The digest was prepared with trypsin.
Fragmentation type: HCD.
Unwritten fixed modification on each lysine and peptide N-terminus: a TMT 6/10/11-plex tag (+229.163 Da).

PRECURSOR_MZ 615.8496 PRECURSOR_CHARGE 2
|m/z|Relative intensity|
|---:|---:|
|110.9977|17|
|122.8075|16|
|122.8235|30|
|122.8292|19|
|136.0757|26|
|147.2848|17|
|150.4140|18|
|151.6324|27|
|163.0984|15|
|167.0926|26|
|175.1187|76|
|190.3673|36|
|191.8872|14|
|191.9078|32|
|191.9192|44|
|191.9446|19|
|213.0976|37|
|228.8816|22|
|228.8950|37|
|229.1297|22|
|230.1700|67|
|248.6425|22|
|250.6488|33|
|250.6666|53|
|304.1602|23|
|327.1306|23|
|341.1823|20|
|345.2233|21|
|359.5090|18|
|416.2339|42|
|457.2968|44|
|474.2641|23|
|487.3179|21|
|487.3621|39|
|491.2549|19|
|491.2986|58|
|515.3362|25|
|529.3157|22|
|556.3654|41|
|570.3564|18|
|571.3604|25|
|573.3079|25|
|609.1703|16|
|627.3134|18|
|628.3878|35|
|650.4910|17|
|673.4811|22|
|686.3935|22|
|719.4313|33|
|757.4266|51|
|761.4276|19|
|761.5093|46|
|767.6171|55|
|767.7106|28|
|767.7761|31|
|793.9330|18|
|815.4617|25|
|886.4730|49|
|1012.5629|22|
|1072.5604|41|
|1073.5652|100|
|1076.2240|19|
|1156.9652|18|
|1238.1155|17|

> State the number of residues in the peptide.
9 residues in total.

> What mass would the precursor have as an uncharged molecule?
First m/z − 1.00728, then × 2: 1229.685 Da.

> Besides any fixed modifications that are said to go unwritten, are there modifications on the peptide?
No, there is none to report.

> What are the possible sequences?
{"ADLVEEVAR": "99%"}

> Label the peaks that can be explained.
175.1187 y1; 229.1297 y2-NH3; 230.1700 tag ion; 345.2233 y3; 416.2339 b2; 474.2641 y4; 529.3157 b3; 628.3878 b4; 757.4266 b5; 815.4617 y7; 886.4730 b6